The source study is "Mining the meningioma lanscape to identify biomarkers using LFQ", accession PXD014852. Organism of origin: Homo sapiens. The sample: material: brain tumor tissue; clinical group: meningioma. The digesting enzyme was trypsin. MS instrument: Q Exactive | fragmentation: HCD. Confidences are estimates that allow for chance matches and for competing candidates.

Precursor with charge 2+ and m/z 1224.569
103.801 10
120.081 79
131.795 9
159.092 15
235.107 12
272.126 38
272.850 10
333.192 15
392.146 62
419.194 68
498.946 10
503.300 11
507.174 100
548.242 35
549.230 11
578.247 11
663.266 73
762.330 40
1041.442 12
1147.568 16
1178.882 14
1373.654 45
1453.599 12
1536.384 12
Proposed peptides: {"(+43.01)-IDFEDVIAEPEGTHSFDGIWK": "40%", "anything else": "60%"}
Precursor neutral mass: 2447.123 Da
What each peak is: 507.174: int DFED, 120.081: imm(F), 663.266: b5, 419.194: b3, 392.146: int DFE, 1373.654: y12, 762.330: b6, 272.126: b2, 548.242: b4, 1147.568: y10, 333.192: y2, 159.092: imm(W), 235.107: int SF, 503.300: y4